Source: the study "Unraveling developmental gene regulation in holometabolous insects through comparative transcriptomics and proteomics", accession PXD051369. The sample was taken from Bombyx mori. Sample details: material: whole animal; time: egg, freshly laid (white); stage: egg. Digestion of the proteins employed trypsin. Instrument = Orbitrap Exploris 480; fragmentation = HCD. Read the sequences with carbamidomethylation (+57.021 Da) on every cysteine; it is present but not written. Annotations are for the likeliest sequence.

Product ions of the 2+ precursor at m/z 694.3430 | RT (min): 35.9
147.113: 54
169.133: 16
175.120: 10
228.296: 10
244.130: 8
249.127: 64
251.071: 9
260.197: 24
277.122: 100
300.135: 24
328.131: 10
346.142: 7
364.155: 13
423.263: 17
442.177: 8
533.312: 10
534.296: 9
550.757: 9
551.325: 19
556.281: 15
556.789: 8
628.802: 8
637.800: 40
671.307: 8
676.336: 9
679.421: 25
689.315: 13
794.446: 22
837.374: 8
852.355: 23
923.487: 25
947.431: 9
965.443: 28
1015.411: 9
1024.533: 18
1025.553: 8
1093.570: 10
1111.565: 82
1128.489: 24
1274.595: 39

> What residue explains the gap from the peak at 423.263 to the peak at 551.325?
The spacing comes out at 128.062. That corresponds to glutamine (Q), residue mass 128.059.

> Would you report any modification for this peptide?
Yes. Present: dioxidation on M2.

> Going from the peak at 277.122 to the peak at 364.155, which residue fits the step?
Here the gap is 87.033, a match for serine (S) with its residue mass of 87.032.

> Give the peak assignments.
147.113 y1 +K | 260.197 y2 +L | 423.263 y3 +Y | 551.325 y4 +Q | 679.421 y5 +K | 794.446 y6 +D | 923.487 y7 +E | 1024.533 y8 +T | 1111.565 y9 +S | 556.281 y9 2+ | 1274.595 y10 +M[+31.9898] | 637.800 y10 2+ | 277.122 b2 +IM[+31.9898] | 364.155 b3 +S | 837.374 b7 | 965.443 b8 +Q | 1128.489 b9 +Y | 533.312 y4-H2O | 534.296 y4-NH3 | 1093.570 y9-H2O | 628.802 y10-H2O 2+ | 346.142 b3-H2O | 947.431 b8-H2O | 249.127 a2 | 244.130 internal-DK | 251.071 internal-M[+31.9898]S

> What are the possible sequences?
IM[+31.9898]STEDKQYLK
Reliability: fairly high, 90%

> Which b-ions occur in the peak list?
b2, b3, b7, b8 and b9.

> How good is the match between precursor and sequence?
Taking 694.3423 as the calculated m/z, the error equals +1.0 ppm.

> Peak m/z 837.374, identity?
m/z 837.374: b7, the first 7 residues (IMSTEDK), charge 1+.